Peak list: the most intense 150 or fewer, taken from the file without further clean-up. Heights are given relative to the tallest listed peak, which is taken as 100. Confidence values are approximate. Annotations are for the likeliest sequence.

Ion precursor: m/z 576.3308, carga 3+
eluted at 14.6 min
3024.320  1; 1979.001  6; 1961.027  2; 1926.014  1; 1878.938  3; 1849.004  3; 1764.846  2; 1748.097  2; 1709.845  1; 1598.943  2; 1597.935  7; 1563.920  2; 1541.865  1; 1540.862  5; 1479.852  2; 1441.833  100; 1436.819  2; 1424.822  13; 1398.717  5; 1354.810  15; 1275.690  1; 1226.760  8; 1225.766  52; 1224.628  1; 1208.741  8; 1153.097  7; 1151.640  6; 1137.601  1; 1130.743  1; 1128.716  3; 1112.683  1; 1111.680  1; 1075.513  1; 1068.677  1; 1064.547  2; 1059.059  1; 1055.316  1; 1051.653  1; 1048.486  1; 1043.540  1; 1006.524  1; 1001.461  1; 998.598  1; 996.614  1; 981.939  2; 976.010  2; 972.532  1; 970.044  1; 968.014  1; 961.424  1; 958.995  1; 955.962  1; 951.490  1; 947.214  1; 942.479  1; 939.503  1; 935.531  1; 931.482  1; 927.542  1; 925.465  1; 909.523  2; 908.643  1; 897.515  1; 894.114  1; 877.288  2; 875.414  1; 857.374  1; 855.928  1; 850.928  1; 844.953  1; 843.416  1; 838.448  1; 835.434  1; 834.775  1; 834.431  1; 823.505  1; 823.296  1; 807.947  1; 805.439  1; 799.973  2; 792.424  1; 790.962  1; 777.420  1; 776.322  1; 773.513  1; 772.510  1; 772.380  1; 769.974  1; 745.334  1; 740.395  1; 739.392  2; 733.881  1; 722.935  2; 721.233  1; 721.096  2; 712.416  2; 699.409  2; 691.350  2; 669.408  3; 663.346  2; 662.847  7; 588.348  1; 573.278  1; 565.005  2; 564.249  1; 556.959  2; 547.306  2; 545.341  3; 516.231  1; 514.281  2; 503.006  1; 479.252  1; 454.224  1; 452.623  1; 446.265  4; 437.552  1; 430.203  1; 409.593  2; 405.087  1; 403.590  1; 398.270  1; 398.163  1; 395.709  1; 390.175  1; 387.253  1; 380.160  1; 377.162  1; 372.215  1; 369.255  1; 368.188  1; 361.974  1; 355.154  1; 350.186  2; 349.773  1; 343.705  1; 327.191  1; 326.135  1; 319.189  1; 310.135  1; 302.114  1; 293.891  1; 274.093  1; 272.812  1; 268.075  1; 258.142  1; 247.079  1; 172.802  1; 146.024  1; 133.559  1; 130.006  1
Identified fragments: 1441.833 -> y13, 1225.766 -> y11, 1354.810 -> y12, 1424.822 -> y13-17, 1208.741 -> y11-17, 1226.760 -> y11 13C, 1597.935 -> y15, 446.265 -> y4, 1128.716 -> y10, 669.408 -> y12-17(2+), 545.341 -> y5, 1598.943 -> y15 13C, 712.416 -> y13-18(2+), 772.510 -> y7, 998.598 -> y9-17, 773.513 -> y7 13C, 1111.680 -> y10-17, 355.154 -> b4-18, 790.962 -> y15-17(2+), 258.142 -> a3, 1112.683 -> y10-17 13C, 372.215 -> y3-17
Likeliest peptide: (+42.01)-SGVSEPLSRVKVGTLR (confidence 99%)
Modifications: acetylation on the N-terminus
Molecular formula: C74H131N23O24
Intensity explained: 60%
Neutral mass: 1725.971 Da
Order not fixed by the main ion series: G2-V3, L7-R9, V10-K11, G13-R16

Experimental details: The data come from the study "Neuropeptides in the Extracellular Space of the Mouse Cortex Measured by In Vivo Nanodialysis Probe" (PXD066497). This sample is of Mus musculus origin. Neuropeptides in the extracellular space of mouse primary somatosensory cortex were sampled in vivo with a membrane-free silicon nanodialysis probe and analysed by LC-MS (DDA-PASEF discovery, PRM-PASEF targeted). Somatosensory cortex tissue extracts were analysed by DDA to build a spectral library and to compare peptides with local mRNA expression. The analysis was done without digesting the sample with a protease. Run on timsTOF Pro.